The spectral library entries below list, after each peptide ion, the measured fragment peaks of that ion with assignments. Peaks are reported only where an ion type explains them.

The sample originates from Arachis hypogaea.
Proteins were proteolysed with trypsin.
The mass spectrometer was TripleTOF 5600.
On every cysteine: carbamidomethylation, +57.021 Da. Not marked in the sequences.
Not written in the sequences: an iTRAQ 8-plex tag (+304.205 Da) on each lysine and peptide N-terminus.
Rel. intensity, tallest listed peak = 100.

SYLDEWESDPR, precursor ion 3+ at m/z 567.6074
- 255.1422 | 9 y2-NH3
- 272.1688 | 100 y2
- 298.1199 | 2 int(EW-H2O)
- 316.1285 | 1 int(EW)
- 392.2391 | 19 b1
- 527.3113 | 10 a2
- 537.2966 | 7 b2-H2O
- 555.3068 | 16 b2
- 603.2666 | 7 y5
- 640.4071 | 2 a3
- 668.3962 | 5 b3
- 783.4247 | 18 b4
- 789.3611 | 4 y6
- 912.4617 | 8 b5
- 918.4044 | 1 y7
- 1033.4266 | 2 y8
Conf.: confident

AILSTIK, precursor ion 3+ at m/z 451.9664
- 305.2112 | 11 intact tag
- 348.2525 | 6 a1
- 376.2476 | 100 b1
- 461.3383 | 13 a2
- 489.3339 | 58 b2
- 564.4044 | 12 y2
- 574.4184 | 2 a3
- 602.4210 | 13 b3
- 665.4551 | 4 y3
- 671.4418 | 11 b4-H2O
- 689.4594 | 2 b4
- 752.4791 | 4 y4
- 772.4910 | 6 b5-H2O
- 790.5067 | 2 b5
Conf.: confident